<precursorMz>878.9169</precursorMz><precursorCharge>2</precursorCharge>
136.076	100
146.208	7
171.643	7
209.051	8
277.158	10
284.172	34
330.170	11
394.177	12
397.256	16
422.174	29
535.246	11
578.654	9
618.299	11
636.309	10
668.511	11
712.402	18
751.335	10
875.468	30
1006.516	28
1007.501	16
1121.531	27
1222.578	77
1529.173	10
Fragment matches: y2 +HK (284.172); y3 +L (397.256); y6 +SLD (712.402); y7 +Y (875.468); y8 +M (1006.516); y9 +D (1121.531); y10 +T (1222.578); b3 +[Gln->pyro-Glu]-QFY (422.174); b4 +L (535.246); b5 +T (636.309); b6 +D (751.335); b5-H2O (618.299); a3 (394.177); YL internal (277.158); LTD internal (330.170); imm(Y) (136.076)
Proposed sequence: [Gln->pyro-Glu]-QFYLTDMYSLDLHK
How sure: very high
PTMs: cyclisation to pyroglutamate on the N-terminus
Elemental formula: C82H117N17O24S
Theoretical neutral mass: 1755.8178 Da
Error: +0.8 ppm
Cleavages seen: 8 of 13
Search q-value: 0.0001
Source protein: Kelch domain-containing protein 4 (LOC113492962, A0A7E5VE23)
Order not fixed by the main ion series: Q1-Y3, S9-D11, H13-K14

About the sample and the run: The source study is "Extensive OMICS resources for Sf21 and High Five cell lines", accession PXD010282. Organisms in this study: Spodoptera frugiperda and Trichoplusia ni. Sample conditions: strain: High Five; material: cells; extract: tryptic peptides, high pH reversed-phase prefractionated; method: MaxQuant Andromeda peak list, HCD FTMS. Proteins were subjected to digestion with trypsin. Where isotope peaks gave a fragment's charge, it was converted to its singly charged m/z.